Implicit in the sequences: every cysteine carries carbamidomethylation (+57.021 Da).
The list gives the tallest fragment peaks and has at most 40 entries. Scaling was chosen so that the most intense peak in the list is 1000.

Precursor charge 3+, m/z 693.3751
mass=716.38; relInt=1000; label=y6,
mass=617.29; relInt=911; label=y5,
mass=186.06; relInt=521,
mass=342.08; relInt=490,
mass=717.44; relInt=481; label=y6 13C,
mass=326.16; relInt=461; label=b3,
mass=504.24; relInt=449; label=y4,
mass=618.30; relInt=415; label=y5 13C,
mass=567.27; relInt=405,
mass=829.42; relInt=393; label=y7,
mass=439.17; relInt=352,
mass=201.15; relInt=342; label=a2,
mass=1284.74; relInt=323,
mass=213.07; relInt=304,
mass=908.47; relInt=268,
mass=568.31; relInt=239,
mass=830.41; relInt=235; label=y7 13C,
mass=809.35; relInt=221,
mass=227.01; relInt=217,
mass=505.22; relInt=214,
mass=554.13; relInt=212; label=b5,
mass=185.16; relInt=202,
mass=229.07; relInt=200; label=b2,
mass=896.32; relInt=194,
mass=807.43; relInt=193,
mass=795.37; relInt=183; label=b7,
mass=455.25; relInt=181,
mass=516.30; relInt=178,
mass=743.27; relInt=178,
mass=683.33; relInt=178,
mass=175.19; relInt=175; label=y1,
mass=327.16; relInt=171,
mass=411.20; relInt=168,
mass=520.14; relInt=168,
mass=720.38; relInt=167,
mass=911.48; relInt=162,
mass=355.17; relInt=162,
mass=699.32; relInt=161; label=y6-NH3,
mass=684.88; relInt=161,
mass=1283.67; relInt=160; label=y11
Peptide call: DLPDLLQPEDLLVLNNTR
Confidence: 98%
Formula: C91H152N24O31
Calculated monoisotopic mass: 2077.1055 Da
Precursor error: -1.0 ppm
Intensity explained: 49%
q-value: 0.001
From protein: S-adenosylmethionine:tRNA ribosyltransferase-isomerase (queA, Q118B2)
Taxon: Trichodesmium erythraeum
Neutral mass: 2077.103 Da

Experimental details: The specimen is from Trichodesmium erythraeum IMS101. Sample conditions: strain: IMS101. enzyme=trypsin. The instrument used was Orbitrap Fusion. The fragment scans are low resolution (about ±0.5 m/z).